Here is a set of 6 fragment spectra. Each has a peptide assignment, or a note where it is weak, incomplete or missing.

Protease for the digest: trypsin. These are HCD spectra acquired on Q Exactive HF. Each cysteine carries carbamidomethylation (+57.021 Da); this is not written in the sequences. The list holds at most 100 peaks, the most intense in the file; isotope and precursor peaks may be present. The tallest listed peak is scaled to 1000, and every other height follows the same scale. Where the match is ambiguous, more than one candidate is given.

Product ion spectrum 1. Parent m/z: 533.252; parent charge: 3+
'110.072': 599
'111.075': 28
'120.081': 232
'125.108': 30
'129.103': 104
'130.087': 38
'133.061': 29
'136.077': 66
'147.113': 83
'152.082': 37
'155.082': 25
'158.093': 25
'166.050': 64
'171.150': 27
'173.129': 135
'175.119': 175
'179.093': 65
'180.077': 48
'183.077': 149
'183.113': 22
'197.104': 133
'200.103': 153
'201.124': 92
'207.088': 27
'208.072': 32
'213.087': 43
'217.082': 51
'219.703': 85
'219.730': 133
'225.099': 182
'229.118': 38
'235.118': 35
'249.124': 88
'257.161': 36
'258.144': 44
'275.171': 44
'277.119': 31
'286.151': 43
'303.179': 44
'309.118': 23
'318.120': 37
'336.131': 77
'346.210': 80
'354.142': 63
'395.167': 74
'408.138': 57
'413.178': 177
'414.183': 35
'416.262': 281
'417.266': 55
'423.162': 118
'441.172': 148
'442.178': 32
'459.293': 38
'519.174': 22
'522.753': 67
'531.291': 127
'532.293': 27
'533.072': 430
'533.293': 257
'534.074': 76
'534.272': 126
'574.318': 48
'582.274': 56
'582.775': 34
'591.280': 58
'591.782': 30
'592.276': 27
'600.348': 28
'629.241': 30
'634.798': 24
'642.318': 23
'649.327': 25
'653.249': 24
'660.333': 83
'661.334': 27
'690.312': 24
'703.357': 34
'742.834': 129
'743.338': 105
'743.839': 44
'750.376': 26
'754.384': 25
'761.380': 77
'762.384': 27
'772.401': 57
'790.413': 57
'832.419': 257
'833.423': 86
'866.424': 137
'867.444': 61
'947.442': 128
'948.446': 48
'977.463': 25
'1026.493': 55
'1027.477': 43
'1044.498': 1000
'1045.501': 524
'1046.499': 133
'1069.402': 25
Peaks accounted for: y1 175.119, y2 303.179, y3 416.262, y4 531.291, y5 660.333, y6 761.380, y7 832.419, y8 947.442, y9 1044.498, y9++ 522.753, y10++ 591.280, y11++ 634.798, y13++ 742.834, b2 201.124, y1-NH3 158.093, y2-NH3 286.151, y5-H2O 642.318, y9-H2O 1026.493, y9-NH3 1027.477, y10-H2O++ 582.274, y12-H2O++ 690.312, b2-H2O 183.113, a2 173.129, internal SH-CO 197.104, internal SH-H2O 207.088, internal PD 213.087, internal SE 217.082, internal SH 225.099, internal DL 229.118, internal HP 235.118, internal ESH-H2O 336.131, internal ESH 354.142, internal SESH 441.172, internal PDATED 629.241, immonium H 110.072, immonium H iso1 111.075, y3 iso1 417.266, internal SESH iso1 442.178, y4 iso1 532.293, y10-H2O++ iso1 582.775, y10++ iso1 591.782, y5 iso1 661.334, y13++ iso1 743.338, y13++ iso2 743.839, y6 iso1 762.384, y7 iso1 833.423, y8 iso1 948.446, y9 iso1 1045.501, y9 iso2 1046.499
Leading candidate: LSESHPDATEDLQR
Certainty: 0.99
Other contenders: -
Formula: C65H104N20O27 | Bond coverage: 13 of 13 | Precursor neutral mass: 1596.734 Da

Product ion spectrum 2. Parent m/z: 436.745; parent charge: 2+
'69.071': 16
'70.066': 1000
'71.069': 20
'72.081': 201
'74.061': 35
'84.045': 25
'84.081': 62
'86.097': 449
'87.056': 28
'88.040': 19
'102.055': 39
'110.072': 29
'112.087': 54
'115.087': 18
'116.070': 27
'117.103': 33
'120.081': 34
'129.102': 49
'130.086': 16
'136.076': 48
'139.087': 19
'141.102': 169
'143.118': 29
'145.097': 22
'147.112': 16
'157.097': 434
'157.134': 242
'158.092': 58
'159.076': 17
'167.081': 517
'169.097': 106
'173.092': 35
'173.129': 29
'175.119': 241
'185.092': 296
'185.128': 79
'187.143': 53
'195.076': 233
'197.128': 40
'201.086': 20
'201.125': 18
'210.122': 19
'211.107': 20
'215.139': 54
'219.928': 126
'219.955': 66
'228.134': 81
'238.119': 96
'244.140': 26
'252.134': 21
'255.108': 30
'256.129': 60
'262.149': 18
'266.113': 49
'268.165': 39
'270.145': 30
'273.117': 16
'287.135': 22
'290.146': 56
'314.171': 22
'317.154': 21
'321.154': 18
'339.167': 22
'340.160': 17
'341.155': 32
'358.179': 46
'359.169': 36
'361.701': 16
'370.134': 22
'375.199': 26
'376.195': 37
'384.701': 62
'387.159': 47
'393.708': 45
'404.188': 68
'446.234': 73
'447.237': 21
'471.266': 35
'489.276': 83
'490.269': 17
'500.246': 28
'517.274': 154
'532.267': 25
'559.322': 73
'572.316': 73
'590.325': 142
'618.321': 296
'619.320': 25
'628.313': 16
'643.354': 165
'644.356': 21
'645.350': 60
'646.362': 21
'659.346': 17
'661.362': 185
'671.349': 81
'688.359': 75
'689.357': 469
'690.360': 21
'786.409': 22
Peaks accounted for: y1 175.119, y3 375.199, y4 446.234, y5 559.322, y6 688.359, b2 185.128, b3 314.171, y1-NH3 158.092, y3-NH3 358.179, a2 157.134, immonium E-H2O 84.045, immonium L/I 86.097, immonium E 102.055, immonium R-NH3 112.087, y4 iso1 447.237
Leading candidate: ALELAEAR
Certainty: 0.90
Other contenders: VQLIEDR (0.05)
Different peptides fit this precursor.
Formula: C37H65N11O13 | Bond coverage: 5 of 7 | Precursor neutral mass: 871.475 Da

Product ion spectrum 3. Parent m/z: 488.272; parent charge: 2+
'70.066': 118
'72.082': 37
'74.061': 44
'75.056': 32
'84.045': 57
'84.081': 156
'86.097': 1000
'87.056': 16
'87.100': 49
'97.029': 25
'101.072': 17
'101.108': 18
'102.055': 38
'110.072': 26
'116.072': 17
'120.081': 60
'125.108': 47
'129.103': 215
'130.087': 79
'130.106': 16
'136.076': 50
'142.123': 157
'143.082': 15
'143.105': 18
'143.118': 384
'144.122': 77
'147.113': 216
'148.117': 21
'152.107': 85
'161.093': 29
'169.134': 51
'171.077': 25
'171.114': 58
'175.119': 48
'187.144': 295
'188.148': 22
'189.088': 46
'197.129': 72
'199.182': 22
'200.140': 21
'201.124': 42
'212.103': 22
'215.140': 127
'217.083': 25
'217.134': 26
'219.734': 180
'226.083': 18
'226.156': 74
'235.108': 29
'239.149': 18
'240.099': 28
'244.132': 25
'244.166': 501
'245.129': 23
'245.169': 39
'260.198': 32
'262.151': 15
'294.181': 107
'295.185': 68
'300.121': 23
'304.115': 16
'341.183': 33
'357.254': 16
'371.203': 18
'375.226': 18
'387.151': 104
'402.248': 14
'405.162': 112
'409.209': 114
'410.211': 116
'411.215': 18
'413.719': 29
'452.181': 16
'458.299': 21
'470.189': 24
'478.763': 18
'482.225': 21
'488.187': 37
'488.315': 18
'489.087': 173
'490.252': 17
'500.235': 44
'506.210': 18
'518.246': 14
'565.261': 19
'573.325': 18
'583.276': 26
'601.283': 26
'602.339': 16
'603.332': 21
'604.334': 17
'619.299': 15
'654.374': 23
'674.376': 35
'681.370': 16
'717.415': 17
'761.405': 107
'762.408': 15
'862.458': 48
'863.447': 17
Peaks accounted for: y1 147.113, y2 244.166, y3 357.254, y4 458.299, y5 573.325, y6 674.376, y7 761.405, y8 862.458, b2 215.140, b5 518.246, b6 619.299, y1-H2O 129.103, y1-NH3 130.087, y2-H2O 226.156, b2-H2O 197.129, b5-H2O 500.235, b6-H2O 601.283, a2 187.144, a5 490.252, internal TS-CO 161.093, internal TS-H2O 171.077, internal TS 189.088, internal TD 217.083, internal STD 304.115, internal TSTD 405.162, immonium P 70.066, immonium T 74.061, immonium K-NH3 84.081, immonium L/I 86.097, immonium K 101.108, immonium L/I iso1 87.100, y1-H2O iso1 130.106, y1 iso1 148.117, a2 iso1 188.148, y2 iso1 245.169, y7 iso1 762.408
Leading candidate: LTSTDTIPK
Certainty: 0.99
Other contenders: -
Formula: C42H74N10O16 | Bond coverage: 8 of 8 | Precursor neutral mass: 974.529 Da

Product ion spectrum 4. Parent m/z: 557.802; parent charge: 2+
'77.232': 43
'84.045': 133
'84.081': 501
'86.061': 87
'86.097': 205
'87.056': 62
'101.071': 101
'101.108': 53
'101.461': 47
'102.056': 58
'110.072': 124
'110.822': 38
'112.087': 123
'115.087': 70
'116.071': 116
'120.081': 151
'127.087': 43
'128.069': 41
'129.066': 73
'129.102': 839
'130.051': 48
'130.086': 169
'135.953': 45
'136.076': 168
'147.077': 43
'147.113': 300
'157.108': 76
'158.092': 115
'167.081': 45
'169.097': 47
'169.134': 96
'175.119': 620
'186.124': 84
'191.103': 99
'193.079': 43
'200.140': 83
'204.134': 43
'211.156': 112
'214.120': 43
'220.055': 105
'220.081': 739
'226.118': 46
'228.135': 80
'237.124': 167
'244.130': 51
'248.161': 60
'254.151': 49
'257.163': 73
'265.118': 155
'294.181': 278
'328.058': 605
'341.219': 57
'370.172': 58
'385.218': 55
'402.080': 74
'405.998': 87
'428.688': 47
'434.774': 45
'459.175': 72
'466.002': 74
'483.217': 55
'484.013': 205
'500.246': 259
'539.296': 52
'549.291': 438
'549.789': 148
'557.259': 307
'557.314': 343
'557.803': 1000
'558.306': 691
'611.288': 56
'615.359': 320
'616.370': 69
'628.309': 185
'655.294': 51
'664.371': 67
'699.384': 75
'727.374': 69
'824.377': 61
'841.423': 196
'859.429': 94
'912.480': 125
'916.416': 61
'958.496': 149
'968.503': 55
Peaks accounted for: y1 175.119, y5 615.359, y7 859.429, y8 958.496, b3 385.218, b4 500.246, b5 628.309, b6 727.374, b7 841.423, y1-H2O 157.108, y1-NH3 158.092, y2-NH3 257.163, b4-NH3 483.217, precursor-NH3++ 549.291, precursor++ 557.803, immonium E-H2O 84.045, immonium N 87.056, immonium Q 101.071, immonium E 102.056, immonium R-NH3 112.087, precursor-NH3++ iso1 549.789, precursor++ iso1 558.306
Leading candidate: RVEDQVNVR
Certainty: 0.99
Other contenders: -
Formula: C45H79N17O16 | Bond coverage: 8 of 8 | Precursor neutral mass: 1113.589 Da

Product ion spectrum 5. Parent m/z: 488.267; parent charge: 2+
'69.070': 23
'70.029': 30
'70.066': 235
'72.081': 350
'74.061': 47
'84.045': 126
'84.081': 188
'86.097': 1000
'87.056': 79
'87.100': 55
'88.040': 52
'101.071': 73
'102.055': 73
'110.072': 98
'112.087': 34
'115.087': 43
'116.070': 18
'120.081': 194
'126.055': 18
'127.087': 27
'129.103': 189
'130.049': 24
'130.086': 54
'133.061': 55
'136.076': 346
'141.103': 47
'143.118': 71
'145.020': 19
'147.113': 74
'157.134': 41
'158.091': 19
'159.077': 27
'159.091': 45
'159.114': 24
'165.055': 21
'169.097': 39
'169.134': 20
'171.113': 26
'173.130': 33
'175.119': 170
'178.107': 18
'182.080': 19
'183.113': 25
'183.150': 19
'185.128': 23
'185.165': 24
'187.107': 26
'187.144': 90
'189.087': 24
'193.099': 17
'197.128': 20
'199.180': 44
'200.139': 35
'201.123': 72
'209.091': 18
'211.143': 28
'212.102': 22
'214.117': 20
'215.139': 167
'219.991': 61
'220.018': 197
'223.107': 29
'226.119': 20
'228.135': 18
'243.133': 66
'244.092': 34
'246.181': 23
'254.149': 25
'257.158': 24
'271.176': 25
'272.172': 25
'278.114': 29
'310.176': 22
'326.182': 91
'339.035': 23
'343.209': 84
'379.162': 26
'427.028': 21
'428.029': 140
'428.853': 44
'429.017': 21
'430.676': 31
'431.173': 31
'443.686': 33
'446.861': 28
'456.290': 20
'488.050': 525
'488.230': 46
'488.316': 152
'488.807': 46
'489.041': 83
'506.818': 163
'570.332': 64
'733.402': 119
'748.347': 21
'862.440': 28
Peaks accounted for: y1 175.119, y2 272.172, y3 343.209, y5 570.332, y6 733.402, b2 243.133, y1-NH3 158.091, y3-NH3 326.182, a1 102.055, a2 215.139, internal AP-CO 141.103, internal AP 169.097, internal VQ-CO 200.139, internal VQ 228.135, immonium P 70.066, immonium V 72.081, immonium E-H2O 84.045, immonium L/I 86.097, immonium Q 101.071, immonium R-NH3 112.087, immonium Y 136.076, immonium L/I iso1 87.100
Leading candidate: EIYVQAPR
Certainty: 0.35
Other contenders: -
Precursor neutral mass: 974.519 Da

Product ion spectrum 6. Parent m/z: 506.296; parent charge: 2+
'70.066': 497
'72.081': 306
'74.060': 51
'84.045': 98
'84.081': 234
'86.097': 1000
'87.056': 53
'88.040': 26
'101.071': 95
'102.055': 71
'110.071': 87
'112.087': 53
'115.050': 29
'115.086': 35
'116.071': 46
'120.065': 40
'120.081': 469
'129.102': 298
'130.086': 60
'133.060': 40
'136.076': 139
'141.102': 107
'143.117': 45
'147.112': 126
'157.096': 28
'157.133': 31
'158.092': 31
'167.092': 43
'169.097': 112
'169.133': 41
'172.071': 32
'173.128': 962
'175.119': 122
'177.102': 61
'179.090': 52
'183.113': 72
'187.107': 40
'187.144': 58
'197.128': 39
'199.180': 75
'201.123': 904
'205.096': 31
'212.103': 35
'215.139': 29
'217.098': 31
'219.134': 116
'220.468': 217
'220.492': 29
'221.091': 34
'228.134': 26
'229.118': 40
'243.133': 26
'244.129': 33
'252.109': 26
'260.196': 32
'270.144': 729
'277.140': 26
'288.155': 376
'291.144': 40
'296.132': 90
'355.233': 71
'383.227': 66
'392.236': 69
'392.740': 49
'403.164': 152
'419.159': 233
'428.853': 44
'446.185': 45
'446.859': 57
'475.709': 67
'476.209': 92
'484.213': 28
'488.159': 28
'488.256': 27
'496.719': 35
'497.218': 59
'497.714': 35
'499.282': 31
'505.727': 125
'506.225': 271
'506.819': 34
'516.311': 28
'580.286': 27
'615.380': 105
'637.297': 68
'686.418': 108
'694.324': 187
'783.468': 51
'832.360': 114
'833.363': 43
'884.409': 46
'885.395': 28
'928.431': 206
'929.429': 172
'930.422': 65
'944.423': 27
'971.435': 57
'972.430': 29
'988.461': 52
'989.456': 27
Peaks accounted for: y1 147.112, y2 260.196, y4 516.311, y5 615.380, y6 686.418, y7 783.468, y7++ 392.236, b2 229.118, y1-H2O 129.102, y1-NH3 130.086, y4-NH3 499.282, a2 201.123, immonium P 70.066, immonium V 72.081, immonium Q-NH3 84.045, immonium K-NH3 84.081, immonium L/I 86.097, immonium D 88.040, immonium Q 101.071, y7++ iso1 392.740
Leading candidate: LDPAVQQLK
Certainty: 0.85
Other contenders: -
Formula: C45H78N12O14 | Bond coverage: 6 of 8 | Precursor neutral mass: 1010.577 Da